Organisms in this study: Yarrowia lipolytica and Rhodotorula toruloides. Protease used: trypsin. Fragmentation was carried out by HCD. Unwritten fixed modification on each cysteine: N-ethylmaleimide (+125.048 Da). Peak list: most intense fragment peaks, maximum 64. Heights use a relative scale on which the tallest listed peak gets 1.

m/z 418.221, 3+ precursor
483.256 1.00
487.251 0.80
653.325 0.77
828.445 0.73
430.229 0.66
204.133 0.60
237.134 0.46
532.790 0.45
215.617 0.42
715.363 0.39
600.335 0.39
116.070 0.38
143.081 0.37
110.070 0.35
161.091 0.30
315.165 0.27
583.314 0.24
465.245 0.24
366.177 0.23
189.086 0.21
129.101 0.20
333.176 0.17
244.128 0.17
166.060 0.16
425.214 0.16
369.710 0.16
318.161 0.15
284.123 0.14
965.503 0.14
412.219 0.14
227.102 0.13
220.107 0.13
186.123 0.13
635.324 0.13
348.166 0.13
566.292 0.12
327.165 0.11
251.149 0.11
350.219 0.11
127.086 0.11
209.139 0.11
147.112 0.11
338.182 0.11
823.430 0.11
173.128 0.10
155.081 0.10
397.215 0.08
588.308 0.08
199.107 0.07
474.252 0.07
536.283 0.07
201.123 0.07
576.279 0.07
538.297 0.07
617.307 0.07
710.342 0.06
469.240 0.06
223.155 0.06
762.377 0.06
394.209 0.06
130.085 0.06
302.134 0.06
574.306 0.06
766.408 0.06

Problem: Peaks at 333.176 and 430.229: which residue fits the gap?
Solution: For a gap of 97.053, the match is proline (P), with residue mass 97.053.

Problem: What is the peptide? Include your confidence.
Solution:
  STVHLDLGPEGK (high)

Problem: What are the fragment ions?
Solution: 110.07 = immonium H, 127.09 = internal GP-CO, 129.10 = y1-H2O, 130.09 = y1-NH3, 147.11 = y1, 155.08 = internal GP, 161.09 = a2, 173.13 = internal TV-CO, 186.12 = y2-H2O, 189.09 = b2, 199.11 = internal PE-CO, 201.12 = internal TV, 204.13 = y2, 209.14 = internal VH-CO, 215.62 = y4²⁺, 223.16 = internal HL-CO, 227.10 = internal PE, 237.13 = internal VH, 244.13 = y5²⁺, 251.15 = internal HL, 284.12 = internal GPE, 315.17 = y3-H2O, 318.16 = b6-H2O²⁺, 327.17 = b6²⁺, 333.18 = y3, 338.18 = internal TVH, 350.22 = internal VHL, 366.18 = internal HLD, 412.22 = b8²⁺, 425.21 = b4, 430.23 = y4, 465.25 = internal VHLD, 469.24 = y5-H2O, 474.25 = y9-H2O²⁺, 483.26 = y9²⁺, 487.25 = y5, 532.79 = y10²⁺, 538.30 = b5, 574.31 = y11-H2O²⁺, 583.31 = y11²⁺, 600.34 = y6, 653.33 = b6, 715.36 = y7, 766.41 = b7, 823.43 = b8, 828.45 = y8, 965.50 = y9

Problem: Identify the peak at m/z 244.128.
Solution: Ion y5²⁺ is the peak at m/z 244.128: the last 5 residues (GPEGK), charge 2+.